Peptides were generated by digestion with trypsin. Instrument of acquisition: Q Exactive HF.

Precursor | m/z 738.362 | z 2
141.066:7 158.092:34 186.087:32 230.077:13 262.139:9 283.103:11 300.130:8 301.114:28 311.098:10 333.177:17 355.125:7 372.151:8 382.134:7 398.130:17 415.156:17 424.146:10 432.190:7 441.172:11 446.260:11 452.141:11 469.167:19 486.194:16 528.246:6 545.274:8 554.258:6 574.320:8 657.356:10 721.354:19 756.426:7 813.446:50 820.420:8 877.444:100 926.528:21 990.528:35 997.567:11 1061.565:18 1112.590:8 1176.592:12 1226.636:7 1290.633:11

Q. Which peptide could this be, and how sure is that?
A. {"NANDAIGVM[+15.9949]QIADK": "99%"}

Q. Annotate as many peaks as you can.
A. 158.092 [a2] | 186.087 [b2] | 230.077 [internal ND] | 262.139 [y2] | 283.103 [b3-NH3] | 300.130 [b3] | 301.114 [internal AND] | 333.177 [y3] | 372.151 [internal ANDA] | 398.130 [b4-NH3] | 415.156 [b4] | 432.190 [internal GVM[+15.9949]Q] | 446.260 [y4] | 469.167 [b5-NH3] | 486.194 [b5] | 574.320 [y5] | 657.356 [y6-CH4SO] | 721.354 [y6] | 756.426 [y7-CH4SO] | 813.446 [y8-CH4SO] | 820.420 [y7] | 877.444 [y8] | 926.528 [y9-CH4SO] | 990.528 [y9] | 997.567 [y10-CH4SO] | 1061.565 [y10] | 1112.590 [y11-CH4SO] | 1176.592 [y11] | 1226.636 [y12-CH4SO] | 1290.633 [y12]

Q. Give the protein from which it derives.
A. Flagellin (NAMH_1612, B9L6L1, Nautilia profundicola), residues 67 to 80.

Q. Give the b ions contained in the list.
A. b2, b3, b4 and b5.

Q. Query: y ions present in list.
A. y2, y3, y4, y5, y6, y7, y8, y9, y10, y11 and y12.

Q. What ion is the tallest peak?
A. The ion at m/z 877.444 is y8, corresponding to the last 8 residues (GVMQIADK), charge 1+.